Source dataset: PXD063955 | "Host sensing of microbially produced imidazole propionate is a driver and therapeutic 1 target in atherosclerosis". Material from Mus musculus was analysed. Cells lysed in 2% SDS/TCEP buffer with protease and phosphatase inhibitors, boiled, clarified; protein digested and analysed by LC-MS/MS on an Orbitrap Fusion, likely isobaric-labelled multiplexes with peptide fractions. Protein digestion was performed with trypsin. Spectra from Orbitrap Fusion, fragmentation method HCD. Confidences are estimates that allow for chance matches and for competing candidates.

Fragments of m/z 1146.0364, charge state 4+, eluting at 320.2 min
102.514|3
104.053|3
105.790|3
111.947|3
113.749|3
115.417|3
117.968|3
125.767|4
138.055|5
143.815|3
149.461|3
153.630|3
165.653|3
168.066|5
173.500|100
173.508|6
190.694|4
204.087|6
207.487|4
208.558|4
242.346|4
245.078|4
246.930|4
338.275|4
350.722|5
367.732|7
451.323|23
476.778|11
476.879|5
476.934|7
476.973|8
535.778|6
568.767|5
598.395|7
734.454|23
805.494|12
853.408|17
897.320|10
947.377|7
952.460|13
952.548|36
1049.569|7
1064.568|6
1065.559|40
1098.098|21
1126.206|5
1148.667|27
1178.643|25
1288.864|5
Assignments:
- 451.323: y1+
- 734.454: y3+
- 1098.098: y14++
- 805.494: y4+
- 897.320: b7+
- 1049.569: y6+
- 367.732: y3++
- 104.053: Imm-M
Ranking:
1. (+42.01)-MMNNSNYSDASGLGLVDEADEMPSTEK(+304.21)DLAEDAPWK(+304.21) 0.60
Precursor neutral mass: 4580.116 Da